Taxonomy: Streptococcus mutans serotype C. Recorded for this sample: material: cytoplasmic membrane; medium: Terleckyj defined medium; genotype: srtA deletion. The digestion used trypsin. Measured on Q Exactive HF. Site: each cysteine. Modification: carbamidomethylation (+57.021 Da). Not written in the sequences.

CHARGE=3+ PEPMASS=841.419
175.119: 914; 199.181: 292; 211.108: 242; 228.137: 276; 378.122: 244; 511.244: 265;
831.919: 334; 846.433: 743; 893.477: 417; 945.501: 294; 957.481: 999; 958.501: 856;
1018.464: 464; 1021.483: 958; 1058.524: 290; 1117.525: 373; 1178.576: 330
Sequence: INGGWLDFDVVIATPDM(+15.99)M(+15.99)AIVGR (tentative, 60%)
Peak identities: y1 175.119; y9 1021.483; y9++ 511.244; b2 228.137; b9 1018.464; b10 1117.525; y9-CH4SO 957.481; y10-CH4SO 1058.524; b2-NH3 211.108